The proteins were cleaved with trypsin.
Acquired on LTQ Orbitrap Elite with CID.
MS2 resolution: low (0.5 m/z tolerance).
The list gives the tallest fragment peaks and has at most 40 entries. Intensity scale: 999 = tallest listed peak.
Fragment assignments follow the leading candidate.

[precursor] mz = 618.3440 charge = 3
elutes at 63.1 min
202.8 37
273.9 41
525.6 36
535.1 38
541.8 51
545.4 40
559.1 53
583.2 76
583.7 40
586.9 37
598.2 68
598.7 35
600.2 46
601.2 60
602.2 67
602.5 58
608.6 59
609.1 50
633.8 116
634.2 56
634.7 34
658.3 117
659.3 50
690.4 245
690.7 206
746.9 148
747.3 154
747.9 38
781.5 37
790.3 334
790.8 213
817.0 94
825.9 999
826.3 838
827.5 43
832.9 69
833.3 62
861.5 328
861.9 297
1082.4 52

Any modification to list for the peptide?
None.

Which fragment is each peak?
{"y6+": 658.3, "y10++": 583.2, "y11++": 633.8, "y12++": 690.4, "y13++": 747.3, "y14++": 790.3, "y15++": 825.9, "y16++": 861.5, "b2+": 202.8, "b3+": 273.9, "b10+": 1082.4, "b10++": 541.8, "b11++": 598.2, "y14-H2O++": 781.5, "y15-H2O++": 817.0, "y6+ 13C": 659.3}

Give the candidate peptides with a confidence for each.
1. MAASLITHEQIVTTLPK [firm]

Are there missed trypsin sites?
Zero missed sites.

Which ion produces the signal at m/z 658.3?
The identity of the m/z 658.3 peak is y6+: the last 6 residues (VTTLPK), charge 1+.

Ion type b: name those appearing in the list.
b2, b3, b10 and b11.